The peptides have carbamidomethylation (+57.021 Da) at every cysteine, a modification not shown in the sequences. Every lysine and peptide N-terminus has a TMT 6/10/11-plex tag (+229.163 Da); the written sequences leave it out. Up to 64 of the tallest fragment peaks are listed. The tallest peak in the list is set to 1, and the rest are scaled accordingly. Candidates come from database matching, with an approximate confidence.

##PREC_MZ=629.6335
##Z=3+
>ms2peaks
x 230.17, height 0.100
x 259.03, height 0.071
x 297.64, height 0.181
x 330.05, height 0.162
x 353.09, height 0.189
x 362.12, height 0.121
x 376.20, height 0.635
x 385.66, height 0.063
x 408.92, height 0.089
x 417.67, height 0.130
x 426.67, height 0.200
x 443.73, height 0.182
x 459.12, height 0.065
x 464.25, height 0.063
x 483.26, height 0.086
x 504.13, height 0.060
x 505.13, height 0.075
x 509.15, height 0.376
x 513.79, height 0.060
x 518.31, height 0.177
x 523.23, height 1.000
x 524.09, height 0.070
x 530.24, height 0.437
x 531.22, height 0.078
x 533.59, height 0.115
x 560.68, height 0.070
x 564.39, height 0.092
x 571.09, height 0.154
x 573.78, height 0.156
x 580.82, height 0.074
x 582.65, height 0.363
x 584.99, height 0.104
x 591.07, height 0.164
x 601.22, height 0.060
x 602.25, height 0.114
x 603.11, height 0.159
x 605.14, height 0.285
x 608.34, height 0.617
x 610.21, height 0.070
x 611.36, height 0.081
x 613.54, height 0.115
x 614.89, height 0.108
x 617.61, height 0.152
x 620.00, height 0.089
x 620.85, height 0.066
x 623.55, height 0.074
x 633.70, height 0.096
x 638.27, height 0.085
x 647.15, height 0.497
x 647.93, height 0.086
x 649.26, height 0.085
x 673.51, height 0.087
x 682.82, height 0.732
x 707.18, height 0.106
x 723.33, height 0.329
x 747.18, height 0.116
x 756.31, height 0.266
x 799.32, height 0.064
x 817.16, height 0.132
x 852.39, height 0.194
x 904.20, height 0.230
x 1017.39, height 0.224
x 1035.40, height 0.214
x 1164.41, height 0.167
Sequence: SYSS(ph)TSIEEAM(ox)K
Conf.: 0.55
Alternatives: SYSST(ph)SIEEAM(ox)K [0.15]; SYS(ph)STSIEEAM(ox)K [0.15]; S(ph)YSSTSIEEAM(ox)K [0.05]
Positional isomers that this scan does not fully resolve.
Protein match: RalBP1-associated Eps domain-containing protein 2 (REPS2, Q8NFH8)
Location: 461-472
Taxon: Homo sapiens
Peak annotations (best match): 523.23 y2, 682.82 b10++, 376.20 y1, 647.15 b9++, 509.15 b7-H2O++, 582.65 b8++, 723.33 y4, 756.31 b11++, 1017.39 b7-H2O, 1035.40 b7, 426.67 y5++, 852.39 y5, 297.64 y3++, 1164.41 b8, 573.78 b8-H2O++, 362.12 y4++, 707.18 b11-H3PO4++, 633.70 b10-H3PO4++, 483.26 y6++, 638.27 b9-H2O++, 623.55 parent-H2O+++, 524.09 y2 isotope

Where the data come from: This sample is of Homo sapiens origin. Data acquired on Orbitrap Fusion. Expect fragment mass errors of up to 0.5 m/z.